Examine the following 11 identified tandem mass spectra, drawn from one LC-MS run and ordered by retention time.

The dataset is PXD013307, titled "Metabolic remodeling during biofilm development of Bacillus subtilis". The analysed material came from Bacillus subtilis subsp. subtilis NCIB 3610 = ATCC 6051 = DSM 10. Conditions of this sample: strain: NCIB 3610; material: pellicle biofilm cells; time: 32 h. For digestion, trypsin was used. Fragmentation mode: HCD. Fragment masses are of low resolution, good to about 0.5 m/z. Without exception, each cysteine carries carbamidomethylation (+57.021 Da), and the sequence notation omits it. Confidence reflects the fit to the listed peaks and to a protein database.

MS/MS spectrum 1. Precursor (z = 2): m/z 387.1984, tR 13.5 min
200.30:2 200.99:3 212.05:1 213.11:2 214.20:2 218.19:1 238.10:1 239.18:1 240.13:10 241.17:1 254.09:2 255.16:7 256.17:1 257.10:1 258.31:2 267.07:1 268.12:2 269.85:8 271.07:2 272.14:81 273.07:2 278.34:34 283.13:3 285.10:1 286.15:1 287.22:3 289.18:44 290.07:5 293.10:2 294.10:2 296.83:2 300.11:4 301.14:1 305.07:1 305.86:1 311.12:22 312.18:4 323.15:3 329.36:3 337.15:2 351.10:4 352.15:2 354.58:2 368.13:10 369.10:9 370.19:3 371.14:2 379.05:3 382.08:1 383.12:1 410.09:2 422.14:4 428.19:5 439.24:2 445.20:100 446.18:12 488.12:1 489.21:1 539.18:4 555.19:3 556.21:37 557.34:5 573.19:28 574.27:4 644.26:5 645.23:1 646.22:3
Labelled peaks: 289.18 y2 +NR, 445.20 y4 +GV, 573.19 y5 +Q, 644.26 y6 +A, 200.99 b2 +EA, 428.19 y4-NH3, 311.12 b3-H2O, 368.13 b4-H2O, 446.18 y4 iso1, 574.27 y5 iso1, 645.23 y6 iso1
Proposed peptide: EAQGVNR [90%]
Modifications: none | Theoretical neutral mass: 772.3828 Da | Mass error: -0.7 ppm | Bond coverage: 4 of 6 | Protein: Protein AroA(G) (aroA, P39912) | Location: 39-45 | Species: Bacillus subtilis | Precursor neutral mass: 772.382 Da

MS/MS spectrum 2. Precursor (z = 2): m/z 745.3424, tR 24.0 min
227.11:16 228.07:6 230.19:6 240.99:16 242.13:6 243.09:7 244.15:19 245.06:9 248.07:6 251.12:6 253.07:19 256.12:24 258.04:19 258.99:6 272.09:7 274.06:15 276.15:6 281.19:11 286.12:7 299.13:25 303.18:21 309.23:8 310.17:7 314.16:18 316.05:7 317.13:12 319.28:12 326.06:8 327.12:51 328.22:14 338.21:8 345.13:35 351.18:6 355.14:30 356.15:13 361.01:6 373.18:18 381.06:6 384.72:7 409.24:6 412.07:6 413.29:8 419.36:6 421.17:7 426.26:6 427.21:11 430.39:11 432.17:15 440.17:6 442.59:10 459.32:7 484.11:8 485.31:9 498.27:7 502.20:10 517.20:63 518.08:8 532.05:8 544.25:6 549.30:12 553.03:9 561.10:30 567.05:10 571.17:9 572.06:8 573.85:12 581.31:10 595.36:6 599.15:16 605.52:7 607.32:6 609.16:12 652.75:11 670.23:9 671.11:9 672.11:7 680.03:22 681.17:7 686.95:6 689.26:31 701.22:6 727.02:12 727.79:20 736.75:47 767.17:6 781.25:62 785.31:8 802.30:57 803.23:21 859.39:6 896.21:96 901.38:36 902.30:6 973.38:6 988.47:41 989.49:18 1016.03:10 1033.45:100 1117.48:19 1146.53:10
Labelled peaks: 303.18 y2 +QR, 432.17 y3 +E, 561.10 y4 +E, 689.26 y5 +Q, 802.30 y6 +L, 901.38 y7 +V, 988.47 y8 +S, 1117.48 y9 +E, 245.06 b2 +ED, 373.18 b3 +Q, 502.20 b4 +E, 286.12 y2-NH3, 544.25 y4-NH3, 785.31 y6-NH3, 355.14 b3-H2O, 484.11 b4-H2O, 571.17 b5-H2O, 670.23 b6-H2O, 345.13 a3, 736.75 parent-H2O++, 803.23 y6 iso1, 902.30 y7 iso1, 989.49 y8 iso1
Proposed peptide: EDQESVLQEEQR [99%]
Modifications: none | Theoretical neutral mass: 1488.6692 Da | Mass error: +0.7 ppm | Bond coverage: 9 of 11 | Protein: Putative pyruvyl transferase EpsI (epsI, P71058) | Location: 213-224 | Species: Bacillus subtilis | Precursor neutral mass: 1488.670 Da

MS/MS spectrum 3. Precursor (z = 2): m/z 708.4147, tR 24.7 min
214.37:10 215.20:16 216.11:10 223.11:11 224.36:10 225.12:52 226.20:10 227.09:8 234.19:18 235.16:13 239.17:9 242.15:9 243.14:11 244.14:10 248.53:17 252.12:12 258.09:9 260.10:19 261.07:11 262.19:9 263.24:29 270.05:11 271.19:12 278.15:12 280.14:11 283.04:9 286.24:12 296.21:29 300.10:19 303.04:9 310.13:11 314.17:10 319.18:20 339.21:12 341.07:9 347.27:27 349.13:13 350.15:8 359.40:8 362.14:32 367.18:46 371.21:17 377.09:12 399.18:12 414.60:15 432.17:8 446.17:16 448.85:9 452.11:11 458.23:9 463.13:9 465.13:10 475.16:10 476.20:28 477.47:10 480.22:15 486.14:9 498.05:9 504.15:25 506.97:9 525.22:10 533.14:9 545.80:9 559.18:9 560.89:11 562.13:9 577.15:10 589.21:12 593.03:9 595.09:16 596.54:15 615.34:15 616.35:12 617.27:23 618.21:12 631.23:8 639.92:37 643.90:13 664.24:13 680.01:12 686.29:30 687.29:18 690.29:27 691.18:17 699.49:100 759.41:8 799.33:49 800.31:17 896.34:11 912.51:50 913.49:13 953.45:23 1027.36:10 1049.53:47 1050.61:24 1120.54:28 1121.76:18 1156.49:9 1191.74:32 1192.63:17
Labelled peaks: 303.04 y2 +KR, 615.34 y5 +QAI, 686.29 y6 +A, 799.33 y7 +L, 912.51 y8 +L, 1049.53 y9 +H, 1120.54 y10 +A, 1191.74 y11 +A, 639.92 y12++ +S, 225.12 b2 +HS, 296.21 b3 +A, 367.18 b4 +A, 504.15 b5 +H, 617.27 b6 +L, 278.15 b3-H2O, 349.13 b4-H2O, 486.14 b5-H2O, 476.20 a5, 699.49 parent-H2O++, 618.21 b6 iso1, 800.31 y7 iso1, 913.49 y8 iso1, 1050.61 y9 iso1, 1192.63 y11 iso1
Proposed peptide: HSAAHLLAQAIKR [99%]
Modifications: none | Theoretical neutral mass: 1414.8157 Da | Mass error: -0.6 ppm | Bond coverage: 9 of 12 | Protein: Threonine--tRNA ligase 1 (thrS, P18255) | Location: 76-88 | Species: Bacillus subtilis | Precursor neutral mass: 1414.815 Da

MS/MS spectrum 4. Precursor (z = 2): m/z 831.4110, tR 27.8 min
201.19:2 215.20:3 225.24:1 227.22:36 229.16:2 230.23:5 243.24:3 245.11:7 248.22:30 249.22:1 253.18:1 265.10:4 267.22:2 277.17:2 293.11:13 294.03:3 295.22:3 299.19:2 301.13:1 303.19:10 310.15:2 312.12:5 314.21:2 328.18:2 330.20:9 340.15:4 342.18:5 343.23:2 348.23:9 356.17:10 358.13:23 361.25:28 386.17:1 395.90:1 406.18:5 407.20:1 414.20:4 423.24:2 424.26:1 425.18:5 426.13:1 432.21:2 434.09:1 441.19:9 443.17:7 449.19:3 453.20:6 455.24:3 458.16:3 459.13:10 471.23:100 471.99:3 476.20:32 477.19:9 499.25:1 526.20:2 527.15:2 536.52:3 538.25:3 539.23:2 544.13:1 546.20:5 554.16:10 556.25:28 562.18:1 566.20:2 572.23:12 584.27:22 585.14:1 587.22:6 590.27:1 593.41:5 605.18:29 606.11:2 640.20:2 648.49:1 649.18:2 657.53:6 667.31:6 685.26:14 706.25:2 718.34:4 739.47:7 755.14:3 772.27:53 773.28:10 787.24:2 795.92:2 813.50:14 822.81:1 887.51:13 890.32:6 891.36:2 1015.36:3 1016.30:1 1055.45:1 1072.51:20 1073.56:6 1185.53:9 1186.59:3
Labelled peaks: 303.19 y2 +QR, 546.20 y4 +NE, 772.27 y6 +PE, 887.51 y7 +D, 1072.51 y9 +GK, 1185.53 y10 +L, 593.41 y10++, 739.47 y12++ +YE, 348.23 b3 +ALY, 477.19 b4 +E, 890.32 b8, 414.20 y3-H2O, 584.27 y10-H2O++, 330.20 b3-H2O, 459.13 b4-H2O, 572.23 b5-H2O, 449.19 a4, 773.28 y6 iso1, 891.36 b8 iso1, 1073.56 y9 iso1, 1186.59 y10 iso1
Proposed peptide: ALYELGKDPENEQR [99%]
Modifications: none | Theoretical neutral mass: 1660.8057 Da | Mass error: +1.1 ppm | Bond coverage: 8 of 13 | Protein: Uncharacterized ABC transporter ATP-binding protein YfmR (yfmR, O06476) | Location: 104-117 | Species: Bacillus subtilis | Precursor neutral mass: 1660.807 Da

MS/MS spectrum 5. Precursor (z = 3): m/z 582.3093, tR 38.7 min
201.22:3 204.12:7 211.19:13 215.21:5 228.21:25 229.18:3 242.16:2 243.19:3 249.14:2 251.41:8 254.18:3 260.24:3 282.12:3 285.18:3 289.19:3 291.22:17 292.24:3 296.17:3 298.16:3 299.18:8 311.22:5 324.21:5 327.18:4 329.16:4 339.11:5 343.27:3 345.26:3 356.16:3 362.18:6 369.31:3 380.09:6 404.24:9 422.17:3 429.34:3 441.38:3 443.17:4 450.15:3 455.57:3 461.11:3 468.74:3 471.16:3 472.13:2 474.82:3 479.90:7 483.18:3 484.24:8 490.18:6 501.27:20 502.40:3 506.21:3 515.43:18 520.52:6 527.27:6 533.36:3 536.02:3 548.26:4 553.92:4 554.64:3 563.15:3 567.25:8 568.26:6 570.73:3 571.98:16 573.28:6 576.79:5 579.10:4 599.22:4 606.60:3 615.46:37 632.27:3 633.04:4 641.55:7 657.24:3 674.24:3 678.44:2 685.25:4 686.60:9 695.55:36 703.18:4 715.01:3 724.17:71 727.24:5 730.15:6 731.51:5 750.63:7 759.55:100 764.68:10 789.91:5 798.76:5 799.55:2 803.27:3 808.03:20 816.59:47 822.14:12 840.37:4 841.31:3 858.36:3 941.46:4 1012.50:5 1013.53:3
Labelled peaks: 251.41 y4++, 515.43 y9++, 571.98 y10++ +L, 615.46 y11++ +S, 695.55 y12++ +C, 724.17 y13++ +G, 759.55 y14++ +A, 816.59 y15++ +N, 228.21 b2 +LN, 299.18 b3 +A, 356.16 b4 +G, 686.60 y12-H2O++, 211.19 b2-NH3, 501.27 y4 or b10++
Proposed peptide: LNAGCSLATLQDGLRR [99%]
Modifications: only the fixed ones | Theoretical neutral mass: 1743.9050 Da | Mass error: +0.6 ppm | Bond coverage: 8 of 15 | Protein: Cystathionine beta-lyase PatB (patB, Q08432) | Location: 366-381 | Species: Bacillus subtilis | Precursor neutral mass: 1743.906 Da

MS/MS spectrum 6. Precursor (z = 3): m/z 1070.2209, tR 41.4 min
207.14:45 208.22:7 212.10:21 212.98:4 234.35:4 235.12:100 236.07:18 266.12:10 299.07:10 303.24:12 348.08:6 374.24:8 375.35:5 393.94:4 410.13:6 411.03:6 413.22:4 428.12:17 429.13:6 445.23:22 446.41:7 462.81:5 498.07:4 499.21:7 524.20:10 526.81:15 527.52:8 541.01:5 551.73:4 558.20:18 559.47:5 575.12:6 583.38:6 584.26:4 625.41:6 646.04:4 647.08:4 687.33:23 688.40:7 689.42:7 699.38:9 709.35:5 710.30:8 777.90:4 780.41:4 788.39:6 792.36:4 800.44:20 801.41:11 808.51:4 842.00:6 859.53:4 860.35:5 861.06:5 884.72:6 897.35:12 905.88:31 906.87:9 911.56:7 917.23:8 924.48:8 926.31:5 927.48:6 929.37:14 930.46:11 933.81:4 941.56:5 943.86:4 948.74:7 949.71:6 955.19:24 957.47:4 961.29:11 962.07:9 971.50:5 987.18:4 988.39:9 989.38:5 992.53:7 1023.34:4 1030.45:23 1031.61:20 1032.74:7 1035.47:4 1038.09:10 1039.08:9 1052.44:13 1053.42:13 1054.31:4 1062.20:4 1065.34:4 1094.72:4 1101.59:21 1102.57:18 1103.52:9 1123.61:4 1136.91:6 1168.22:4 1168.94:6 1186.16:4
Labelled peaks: 303.24 y2 +KR, 374.24 y3 +A, 558.20 y5 +IA, 687.33 y6 +E, 929.37 y8 +EI, 1030.45 y9 +T, 1101.59 y10 +A, 905.88 y18++, 1038.09 y20++ +HQ, 1094.72 y21++ +I, 1168.22 y22++ +M(+15.99), 235.12 b2 +YA, 348.08 b3 +L, 207.14 a2, 428.12 y4-NH3 or b4-NH3, 445.23 y4 or b4, 800.44 y7 or y16++, 688.40 y6 iso1, 1102.57 y10 iso1
Proposed peptide: YALPNSEVM(+15.99)IHQPLGGAQGQATEIEIAAKR [99%]
Modifications: oxidation on M9 | Theoretical neutral mass: 3207.6346 Da | Mass error: +1.9 ppm | Bond coverage: 13 of 29 | Protein: ATP-dependent Clp protease proteolytic subunit (clpP, P80244) | Location: 113-142 | Species: Bacillus subtilis | Precursor neutral mass: 3207.641 Da

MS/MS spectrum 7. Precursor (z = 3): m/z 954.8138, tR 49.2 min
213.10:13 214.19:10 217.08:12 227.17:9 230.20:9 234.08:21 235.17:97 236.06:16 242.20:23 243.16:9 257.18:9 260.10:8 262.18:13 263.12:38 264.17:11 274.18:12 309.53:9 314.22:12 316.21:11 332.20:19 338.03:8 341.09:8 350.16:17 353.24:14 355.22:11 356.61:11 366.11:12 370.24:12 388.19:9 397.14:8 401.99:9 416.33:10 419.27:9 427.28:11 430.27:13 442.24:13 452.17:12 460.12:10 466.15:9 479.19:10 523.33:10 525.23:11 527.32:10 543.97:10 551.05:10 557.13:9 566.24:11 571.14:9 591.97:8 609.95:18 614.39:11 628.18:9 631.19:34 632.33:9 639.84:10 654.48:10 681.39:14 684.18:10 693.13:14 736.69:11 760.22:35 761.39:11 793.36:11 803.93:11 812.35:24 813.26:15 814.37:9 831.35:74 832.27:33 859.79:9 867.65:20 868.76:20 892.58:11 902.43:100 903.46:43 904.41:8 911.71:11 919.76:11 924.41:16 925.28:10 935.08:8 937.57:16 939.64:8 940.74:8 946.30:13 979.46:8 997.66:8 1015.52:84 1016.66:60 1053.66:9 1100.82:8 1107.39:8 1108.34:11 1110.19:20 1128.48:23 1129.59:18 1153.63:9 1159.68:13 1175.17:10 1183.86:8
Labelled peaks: 274.18 y2 +VR, 430.27 y4 +GV, 631.19 y6 +SN, 760.22 y7 +E, 831.35 y8 +A, 902.43 y9 +A, 1015.52 y10 +I, 1128.48 y11 +I, 263.12 b2 +YV, 350.16 b3 +S, 628.18 b5 +FM, 803.93 b14++, 924.41 b16++ +QI, 355.22 y3-H2O, 479.19 b4-H2O, 235.17 a2, 632.33 y6 iso1, 761.39 y7 iso1, 832.27 y8 iso1, 903.46 y9 iso1, 1129.59 y11 iso1
Proposed peptide: YVSFMAEQSHQLGQQIIAAESNGVVR [99%]
Modifications: none | Theoretical neutral mass: 2861.4130 Da | Mass error: +2.3 ppm | Bond coverage: 12 of 25 | Protein: Polyketide synthase PksR (pksR, O31784) | Location: 323-348 | Species: Bacillus subtilis | Precursor neutral mass: 2861.420 Da

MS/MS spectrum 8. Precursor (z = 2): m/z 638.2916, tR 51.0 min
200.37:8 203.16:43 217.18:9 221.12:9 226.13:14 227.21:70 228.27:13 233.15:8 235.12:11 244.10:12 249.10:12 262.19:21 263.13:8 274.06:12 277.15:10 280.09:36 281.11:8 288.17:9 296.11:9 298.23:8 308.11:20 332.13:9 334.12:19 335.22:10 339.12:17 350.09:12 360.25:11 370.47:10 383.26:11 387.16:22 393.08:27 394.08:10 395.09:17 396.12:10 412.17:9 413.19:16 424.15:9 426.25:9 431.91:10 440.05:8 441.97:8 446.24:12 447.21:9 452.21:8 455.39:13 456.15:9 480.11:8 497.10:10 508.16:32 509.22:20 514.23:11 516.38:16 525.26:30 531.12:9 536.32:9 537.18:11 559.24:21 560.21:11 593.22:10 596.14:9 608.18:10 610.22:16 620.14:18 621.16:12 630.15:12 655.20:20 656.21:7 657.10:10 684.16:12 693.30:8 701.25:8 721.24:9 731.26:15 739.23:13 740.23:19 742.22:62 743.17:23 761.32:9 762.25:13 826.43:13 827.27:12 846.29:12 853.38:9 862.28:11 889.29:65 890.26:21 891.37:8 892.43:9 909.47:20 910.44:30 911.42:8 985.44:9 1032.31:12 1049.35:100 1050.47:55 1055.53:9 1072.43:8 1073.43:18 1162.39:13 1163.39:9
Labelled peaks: 262.19 y2 +DK, 393.08 y3 +M, 508.16 y4 +D, 655.20 y5 +F, 742.22 y6 +S, 889.29 y7 +F, 1049.35 y8 +C, 525.26 y8++, 1162.39 y9 +L, 227.21 b2 +LL, 387.16 b3 +C, 244.10 y2-H2O, 1032.31 y8-NH3, 394.08 y3 iso1, 656.21 y5 iso1, 743.17 y6 iso1, 890.26 y7 iso1, 1050.47 y8 iso1, 1163.39 y9 iso1
Proposed peptide: LLCFSFDMDK [99%]
Modifications: only the fixed ones | Theoretical neutral mass: 1274.5675 Da | Mass error: +0.9 ppm | Bond coverage: 8 of 9 | Protein: 5-amino-6-(5-phospho-D-ribitylamino)uracil phosphatase YwtE (ywtE, P96741) | Location: 168-177 | Species: Bacillus subtilis | Precursor neutral mass: 1274.569 Da

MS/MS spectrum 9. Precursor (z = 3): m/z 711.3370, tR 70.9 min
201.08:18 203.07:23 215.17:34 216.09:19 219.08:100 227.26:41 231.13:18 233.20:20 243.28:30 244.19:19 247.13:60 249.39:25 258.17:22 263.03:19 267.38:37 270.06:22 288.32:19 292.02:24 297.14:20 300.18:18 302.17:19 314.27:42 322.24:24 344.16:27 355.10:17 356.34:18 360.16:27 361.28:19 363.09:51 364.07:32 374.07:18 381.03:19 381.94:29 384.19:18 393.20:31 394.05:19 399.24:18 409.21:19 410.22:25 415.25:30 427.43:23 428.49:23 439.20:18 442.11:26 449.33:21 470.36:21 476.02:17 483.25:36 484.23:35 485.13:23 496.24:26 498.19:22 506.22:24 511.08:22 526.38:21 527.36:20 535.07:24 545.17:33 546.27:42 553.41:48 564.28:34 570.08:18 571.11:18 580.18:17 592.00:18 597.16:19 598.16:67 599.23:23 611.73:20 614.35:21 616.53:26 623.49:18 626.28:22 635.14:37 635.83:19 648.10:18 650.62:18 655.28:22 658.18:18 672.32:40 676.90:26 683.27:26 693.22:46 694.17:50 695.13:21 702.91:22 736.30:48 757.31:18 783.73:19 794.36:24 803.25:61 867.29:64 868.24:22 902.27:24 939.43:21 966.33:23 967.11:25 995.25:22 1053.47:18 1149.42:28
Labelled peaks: 322.24 y2 +M(+15.99)R, 393.20 y3 +A, 506.22 y4 +L, 635.14 y5 +E, 736.30 y6 +T, 867.29 y7 +M, 966.33 y8 +V, 247.13 b2 +DM, 360.16 b3 +L, 1053.47 b9, 219.08 a2, 868.24 y7 iso1
Proposed peptide: DMLEAYQAMLVMTELAM(+15.99)R [90%]
Modifications: oxidation on M17 | Theoretical neutral mass: 2130.9822 Da | Mass error: +3.3 ppm | Bond coverage: 10 of 17 | Protein: D-aminopeptidase (dppA, P26902) | Location: 253-270 | Species: Bacillus subtilis | Precursor neutral mass: 2130.989 Da

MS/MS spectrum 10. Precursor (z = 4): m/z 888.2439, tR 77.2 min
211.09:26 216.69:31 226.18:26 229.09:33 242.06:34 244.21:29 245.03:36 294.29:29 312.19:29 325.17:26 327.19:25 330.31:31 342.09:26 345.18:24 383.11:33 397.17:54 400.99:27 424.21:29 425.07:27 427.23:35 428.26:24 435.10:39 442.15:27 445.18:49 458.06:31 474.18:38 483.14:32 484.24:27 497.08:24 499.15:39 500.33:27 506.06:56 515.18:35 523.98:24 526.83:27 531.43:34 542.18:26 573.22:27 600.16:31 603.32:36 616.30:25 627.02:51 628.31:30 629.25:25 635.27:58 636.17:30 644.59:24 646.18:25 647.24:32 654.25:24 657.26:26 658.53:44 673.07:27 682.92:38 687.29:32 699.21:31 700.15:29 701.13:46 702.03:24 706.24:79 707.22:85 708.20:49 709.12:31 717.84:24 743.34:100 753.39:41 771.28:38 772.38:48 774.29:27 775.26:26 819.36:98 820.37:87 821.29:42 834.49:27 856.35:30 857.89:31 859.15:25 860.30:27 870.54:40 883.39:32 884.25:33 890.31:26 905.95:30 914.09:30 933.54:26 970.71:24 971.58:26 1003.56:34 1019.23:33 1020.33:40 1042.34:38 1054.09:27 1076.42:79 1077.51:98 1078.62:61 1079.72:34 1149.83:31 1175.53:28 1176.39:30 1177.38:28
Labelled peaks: 445.18 y4, 573.22 y5 +Q, 743.34 y7 +GL, 856.35 y8 +I, 971.58 y9 +D, 1054.09 y20++, 325.17 b4, 914.09 b17++, 1149.83 b21++, 427.23 y4-H2O
Proposed peptide: GIGPWTVQNVLMFGLGRPNLFPLADIGLQNAIK [90%]
Modifications: none | Theoretical neutral mass: 3548.9330 Da | Mass error: +3.8 ppm | Bond coverage: 9 of 32 | Protein: Putative DNA-3-methyladenine glycosylase YfjP (yfjP, O31544) | Location: 218-250 | Species: Bacillus subtilis | Precursor neutral mass: 3548.946 Da

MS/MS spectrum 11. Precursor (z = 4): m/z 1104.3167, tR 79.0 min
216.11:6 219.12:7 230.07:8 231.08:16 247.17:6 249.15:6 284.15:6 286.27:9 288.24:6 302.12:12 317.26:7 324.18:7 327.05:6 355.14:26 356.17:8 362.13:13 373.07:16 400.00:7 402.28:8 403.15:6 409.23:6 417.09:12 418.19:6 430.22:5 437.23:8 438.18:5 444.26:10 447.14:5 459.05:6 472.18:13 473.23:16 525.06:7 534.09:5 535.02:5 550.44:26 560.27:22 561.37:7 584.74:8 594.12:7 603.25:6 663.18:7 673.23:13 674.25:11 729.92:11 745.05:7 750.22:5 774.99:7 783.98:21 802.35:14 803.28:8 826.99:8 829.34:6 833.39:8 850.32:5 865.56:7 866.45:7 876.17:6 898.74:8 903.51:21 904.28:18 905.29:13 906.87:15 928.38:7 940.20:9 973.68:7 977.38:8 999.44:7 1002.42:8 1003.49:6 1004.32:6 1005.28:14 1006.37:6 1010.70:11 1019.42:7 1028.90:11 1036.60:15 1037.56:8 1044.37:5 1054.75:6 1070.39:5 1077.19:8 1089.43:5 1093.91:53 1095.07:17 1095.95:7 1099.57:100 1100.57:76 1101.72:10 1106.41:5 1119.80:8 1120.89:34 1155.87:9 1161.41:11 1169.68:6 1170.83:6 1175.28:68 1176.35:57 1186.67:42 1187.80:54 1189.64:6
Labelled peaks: 288.24 y2 +IR, 402.28 y3 +N, 473.23 y4 +A, 560.27 y5 +S, 673.23 y6 +L, 802.35 y7 +E, 903.51 y8 +T, 1002.42 y9 +V, 1099.57 y10 +P, 550.44 y10++, 1186.67 y11 +S, 373.07 b3 +VSW, 472.18 b4 +V, 906.87 b16++, 1036.60 b18++ +MQ, 1093.91 b19++ +N, 1175.28 b20++ +Y, 783.98 b20+++, 1010.70 b26+++, 355.14 b3-H2O, 444.26 a4, 356.17 b3-H2O iso1, 561.37 y5 iso1, 803.28 y7 iso1, 1003.49 y9 iso1, 1100.57 y10 iso1
Proposed peptide: VSWVPDPNRAVLLIHDMQNYFVDAFTAGASPVTELSANIR [99%]
Modifications: none | Theoretical neutral mass: 4413.2216 Da | Mass error: +3.6 ppm | Bond coverage: 17 of 39 | Protein: Isochorismatase (dhbB, P45743) | Location: 22-61 | Species: Bacillus subtilis | Precursor neutral mass: 4413.238 Da